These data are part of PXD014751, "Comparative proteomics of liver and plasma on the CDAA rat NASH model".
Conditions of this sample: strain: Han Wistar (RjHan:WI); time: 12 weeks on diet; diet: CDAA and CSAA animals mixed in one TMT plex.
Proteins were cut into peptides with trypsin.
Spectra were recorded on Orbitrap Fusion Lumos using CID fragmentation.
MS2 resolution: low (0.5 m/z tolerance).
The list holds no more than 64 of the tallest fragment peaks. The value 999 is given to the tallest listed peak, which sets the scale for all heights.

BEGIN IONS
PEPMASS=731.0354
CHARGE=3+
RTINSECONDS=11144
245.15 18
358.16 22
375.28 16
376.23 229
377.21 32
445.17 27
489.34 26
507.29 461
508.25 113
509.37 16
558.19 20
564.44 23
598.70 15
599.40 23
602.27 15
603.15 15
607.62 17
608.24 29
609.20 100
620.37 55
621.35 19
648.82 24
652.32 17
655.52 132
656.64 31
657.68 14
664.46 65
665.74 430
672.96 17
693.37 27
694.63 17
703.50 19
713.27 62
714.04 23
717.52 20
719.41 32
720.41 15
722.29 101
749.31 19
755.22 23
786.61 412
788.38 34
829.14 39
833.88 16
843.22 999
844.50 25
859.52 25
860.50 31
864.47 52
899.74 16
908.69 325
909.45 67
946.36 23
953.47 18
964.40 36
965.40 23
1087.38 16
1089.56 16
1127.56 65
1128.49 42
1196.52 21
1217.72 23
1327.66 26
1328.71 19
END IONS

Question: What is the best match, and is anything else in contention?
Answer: [TMT6plex]-SQFQDEYSLDEIMK[TMT6plex]
Probability: 99%

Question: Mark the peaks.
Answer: 376.23 y1 | 507.29 y2 | 620.37 y3 | 864.47 y5 | 445.17 b2 | 964.40 b6 | 1127.56 b7 | 1327.66 b9 | 664.46 b9++ | 722.29 b10++ | 786.61 b11++ | 843.22 b12++ | 908.69 b13++ | 358.16 y1-H2O | 946.36 b6-H2O | 1196.52 b8-H2O | 655.52 b9-H2O++ | 377.21 y1 isotope | 508.25 y2 isotope | 621.35 y3 isotope | 965.40 b6 isotope | 1128.49 b7 isotope | 1328.71 b9 isotope

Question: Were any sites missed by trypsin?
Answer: It has none.

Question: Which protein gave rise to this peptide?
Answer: Sterol carrier protein 2 (Scp2, P11915), residues 198 to 211 (not unique: other genes encoding it, 1).